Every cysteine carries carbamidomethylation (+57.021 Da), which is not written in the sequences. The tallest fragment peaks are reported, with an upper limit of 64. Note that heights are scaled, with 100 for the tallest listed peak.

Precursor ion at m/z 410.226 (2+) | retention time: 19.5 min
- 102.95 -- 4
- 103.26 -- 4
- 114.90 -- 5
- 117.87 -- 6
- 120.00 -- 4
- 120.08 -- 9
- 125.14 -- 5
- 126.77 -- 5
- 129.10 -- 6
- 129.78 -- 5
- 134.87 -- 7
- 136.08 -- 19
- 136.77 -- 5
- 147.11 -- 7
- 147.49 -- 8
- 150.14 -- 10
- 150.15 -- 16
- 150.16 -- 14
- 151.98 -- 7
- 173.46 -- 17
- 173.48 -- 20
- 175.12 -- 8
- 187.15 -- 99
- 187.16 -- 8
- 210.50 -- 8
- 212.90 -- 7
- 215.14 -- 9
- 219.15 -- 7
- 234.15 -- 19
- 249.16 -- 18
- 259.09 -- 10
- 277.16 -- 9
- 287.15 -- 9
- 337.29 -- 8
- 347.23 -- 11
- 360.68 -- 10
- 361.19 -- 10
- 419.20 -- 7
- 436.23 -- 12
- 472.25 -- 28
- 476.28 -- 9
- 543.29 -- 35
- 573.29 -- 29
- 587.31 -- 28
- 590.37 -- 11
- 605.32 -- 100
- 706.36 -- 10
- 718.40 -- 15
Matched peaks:
y(1)-H2O+ 129.10
y(1)+ 147.11
a(2)+ 187.15
b(2)+ 215.14
y(2)+ 234.15
internal EE 259.09
y(3)+ 347.23
y(4)+ 476.28
y(5)-H2O+ 587.31
y(5)+ 605.32
y(6)+ 718.40
Best candidate: TIEELSK (99%)
Modified residues: none
Calculated mass: 818.4385 Da
Backbone bonds with an ion: 6 of 6
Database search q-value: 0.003
Precursor neutral mass: 818.437 Da

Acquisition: The analysed material came from Schizosaccharomyces japonicus. Experimental condition: material: vegetative cells; genotype: parental strain (untagged); treatment: no bait (parental control); extract: streptavidin enrichment of biotinylated proteins. The proteins had been digested by trypsin. Fragmentation was carried out by HCD, with Orbitrap Fusion as the instrument.